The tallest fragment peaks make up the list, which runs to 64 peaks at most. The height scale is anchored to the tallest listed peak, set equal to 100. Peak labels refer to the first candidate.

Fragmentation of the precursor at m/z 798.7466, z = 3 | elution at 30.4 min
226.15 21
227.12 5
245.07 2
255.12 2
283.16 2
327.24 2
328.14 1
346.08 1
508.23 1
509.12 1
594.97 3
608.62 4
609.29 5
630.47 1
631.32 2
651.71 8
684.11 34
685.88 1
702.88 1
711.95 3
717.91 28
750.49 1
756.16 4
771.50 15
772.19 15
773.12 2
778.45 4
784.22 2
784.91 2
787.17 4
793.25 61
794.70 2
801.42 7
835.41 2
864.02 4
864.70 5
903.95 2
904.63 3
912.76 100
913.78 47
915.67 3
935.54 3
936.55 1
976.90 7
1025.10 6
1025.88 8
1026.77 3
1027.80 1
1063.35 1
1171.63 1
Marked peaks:
y11: 935.54
y17++: 771.50
y19++ +GQ: 864.02
y20++ +P: 912.76
y21++ +K: 976.90
y22++ +P: 1025.10
y22+++: 684.11
y11 M+1: 936.55
Best match: EDTPKPGQPGQAPRPAGPGAAAAPR
How sure: 99%
Mods: none; Chemical formula: C102H164N34O33; Mass error: -0.8 ppm; Stretches of unproven order: E1-T3, G7-Q8, P9-R14, P15-R25

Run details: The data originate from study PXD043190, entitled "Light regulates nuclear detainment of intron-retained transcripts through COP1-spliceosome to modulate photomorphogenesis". Sample from Arabidopsis thaliana. Experimental condition: genotype: DCS6 overexpression (YFP tag); treatment: immunoprecipitation bait DCS6 (YFP tag). Proteins were cut into peptides with trypsin. Which instrument and fragmentation? Orbitrap Fusion and HCD. Fragment masses are of low resolution, good to about 0.5 m/z.